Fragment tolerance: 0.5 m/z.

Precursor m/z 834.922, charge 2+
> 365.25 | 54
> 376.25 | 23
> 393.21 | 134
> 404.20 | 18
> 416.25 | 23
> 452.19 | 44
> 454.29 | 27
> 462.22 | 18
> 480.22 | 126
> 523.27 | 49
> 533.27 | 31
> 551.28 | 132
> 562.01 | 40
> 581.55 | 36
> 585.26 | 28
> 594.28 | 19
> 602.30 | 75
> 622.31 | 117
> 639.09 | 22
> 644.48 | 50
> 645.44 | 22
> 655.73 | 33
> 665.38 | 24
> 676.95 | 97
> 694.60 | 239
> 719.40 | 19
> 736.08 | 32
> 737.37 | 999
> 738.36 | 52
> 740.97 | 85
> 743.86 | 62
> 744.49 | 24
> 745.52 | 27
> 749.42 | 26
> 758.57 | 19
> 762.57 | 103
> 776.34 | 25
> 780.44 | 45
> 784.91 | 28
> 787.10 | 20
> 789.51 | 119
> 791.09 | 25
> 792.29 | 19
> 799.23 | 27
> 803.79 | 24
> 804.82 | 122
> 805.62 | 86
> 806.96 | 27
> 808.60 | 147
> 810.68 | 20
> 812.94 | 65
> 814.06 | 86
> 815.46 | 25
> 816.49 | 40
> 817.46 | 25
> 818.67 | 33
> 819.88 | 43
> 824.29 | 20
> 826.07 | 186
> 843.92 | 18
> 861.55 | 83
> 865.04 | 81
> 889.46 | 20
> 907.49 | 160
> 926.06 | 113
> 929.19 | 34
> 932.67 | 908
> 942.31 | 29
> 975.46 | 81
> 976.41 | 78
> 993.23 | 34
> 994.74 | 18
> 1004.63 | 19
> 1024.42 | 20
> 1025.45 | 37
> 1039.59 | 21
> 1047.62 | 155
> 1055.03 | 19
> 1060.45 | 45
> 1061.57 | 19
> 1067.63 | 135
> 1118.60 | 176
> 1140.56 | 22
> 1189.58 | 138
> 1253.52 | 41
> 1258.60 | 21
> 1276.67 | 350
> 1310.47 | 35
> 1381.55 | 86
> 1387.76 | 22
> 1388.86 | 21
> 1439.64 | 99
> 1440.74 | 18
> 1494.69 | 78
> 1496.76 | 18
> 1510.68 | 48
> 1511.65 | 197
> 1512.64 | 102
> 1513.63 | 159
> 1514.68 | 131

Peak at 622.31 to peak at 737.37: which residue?
Taking the difference yields 115.06, in agreement with aspartate (D), residue mass 115.03.

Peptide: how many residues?
Peptide length = 13 residues.

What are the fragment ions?
416.25 = y4, 602.30 = y5 +W, 762.57 = y6 +C(+57.02), 932.67 = y8 +VA, 1047.62 = y9 +D, 1118.60 = y10 +A, 1189.58 = y11 +A, 1276.67 = y12 +S, 393.21 = b1 +(+229.16)-Y, 480.22 = b2 +S, 551.28 = b3 +A, 622.31 = b4 +A, 737.37 = b5 +D, 907.49 = b7 +VA, 1067.63 = b8 +C(+57.02), 1253.52 = b9 +W, 1310.47 = b10 +G, 1381.55 = b11 +A, 1494.69 = b12 +L, 585.26 = y5-NH3, 815.46 = y7-H2O, 816.49 = y7-NH3, 1258.60 = y12-H2O, 533.27 = b3-H2O, 719.40 = b5-H2O, 889.46 = b7-H2O, 365.25 = a1, 452.19 = a2, 523.27 = a3, 826.07 = parent-H2O^2, 738.36 = b5+i, 817.46 = y7-NH3+i

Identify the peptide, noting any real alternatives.
(+229.16)-YSAADVAC(+57.02)WGALR
Confidence: very strong
Could also be: none close

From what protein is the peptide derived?
Glutamate--tRNA ligase, cytoplasmic (GUS1, P46655), residues 117 to 129.

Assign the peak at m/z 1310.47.
m/z 1310.47 represents b10, namely the first 10 residues (YSAADVACWG), charge 1+.

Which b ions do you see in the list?
b1, b2, b3, b4, b5, b7, b8, b9, b10, b11 and b12.

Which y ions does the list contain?
y4, y5, y6, y8, y9, y10, y11 and y12.